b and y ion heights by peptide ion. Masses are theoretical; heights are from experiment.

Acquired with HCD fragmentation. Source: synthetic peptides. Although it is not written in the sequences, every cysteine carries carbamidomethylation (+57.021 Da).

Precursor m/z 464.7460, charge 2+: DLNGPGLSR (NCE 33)
175.119 = 0.28 "y(1)"
229.118 = 0.32 "b(2)"
262.151 = 0.18 "y(2)"
265.158 = 0.21 "y(5) 2+"
293.669 = 0.03 "y(6) 2+"
343.161 = 0.03 "b(3)"
375.235 = 0.07 "y(3)"
400.183 = 0.03 "b(4)"
432.257 = 0.25 "y(4)"
529.309 = 0.54 "y(5)"
586.331 = 0.71 "y(6)"
700.374 = 1.00 "y(7)"

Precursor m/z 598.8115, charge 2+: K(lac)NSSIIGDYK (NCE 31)
147.113 = 0.98 "y(1)"
310.176 = 0.79 "y(2)"
315.166 = 0.75 "b(2)"
354.700 = 0.02 "y(6) 2+"
358.203 = 0.05 "b(6) 2+"
398.216 = 0.05 "y(7) 2+"
402.198 = 0.25 "b(3)"
441.732 = 0.05 "y(8) 2+"
482.225 = 0.49 "y(4)"
498.753 = 0.06 "y(9) 2+"
525.759 = 0.01 "b(9) 2+"
595.309 = 0.96 "y(5)"
602.314 = 0.08 "b(5)"
708.393 = 0.31 "y(6)"
795.425 = 0.37 "y(7)"
882.457 = 1.00 "y(8)"
887.447 = 0.02 "b(8)"
996.500 = 0.58 "y(9)"

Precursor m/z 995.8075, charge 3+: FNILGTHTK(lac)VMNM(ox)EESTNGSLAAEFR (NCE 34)
175.119 = 0.61 "y(1)"
226.119 = 0.11 "y(3) 2+"
262.119 = 1.00 "b(2)"
322.187 = 0.48 "y(2)"
375.203 = 0.36 "b(3)"
451.230 = 0.20 "y(3)"
522.267 = 0.31 "y(4)"
593.304 = 0.37 "y(5)"
706.388 = 0.28 "y(6)"
793.420 = 0.27 "y(7)"
850.442 = 0.89 "y(8)"
884.462 = 0.09 "b(8)"
964.485 = 0.74 "y(9)"
1065.532 = 0.64 "y(10)"
1084.579 = 0.40 "b(9)"
1152.564 = 0.93 "y(11)"
1183.647 = 0.56 "b(10)"
1281.607 = 0.41 "y(12)"
1314.688 = 0.28 "b(11)"
1410.650 = 0.25 "y(13)"

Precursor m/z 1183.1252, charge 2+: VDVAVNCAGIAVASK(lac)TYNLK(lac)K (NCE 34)
147.113 = 0.05 "y(1)"
215.103 = 0.28 "b(2)"
314.171 = 0.67 "b(3)"
347.229 = 0.33 "y(2)"
385.208 = 0.90 "b(4)"
460.313 = 0.18 "y(3)"
484.277 = 0.16 "b(5)"
574.356 = 0.29 "y(4)"
598.320 = 0.10 "b(6)"
737.419 = 0.20 "y(5)"
838.467 = 0.32 "y(6)"
1038.583 = 0.12 "y(7)"
1125.615 = 0.29 "y(8)"
1196.652 = 0.51 "y(9)"
1240.635 = 1.00 "b(13)"
1295.721 = 0.26 "y(10)"
1366.758 = 0.57 "y(11)"
1479.842 = 0.10 "y(12)"
1536.863 = 0.33 "y(13)"
1607.900 = 0.17 "y(14)"

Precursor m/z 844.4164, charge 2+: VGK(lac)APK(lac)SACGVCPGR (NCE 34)
157.097 = 0.02 "b(2)"
175.119 = 0.09 "y(1)"
329.193 = 0.20 "y(3)"
357.213 = 1.00 "b(3)"
428.250 = 0.16 "b(4)"
645.314 = 0.04 "y(6)"
725.419 = 0.02 "b(6)"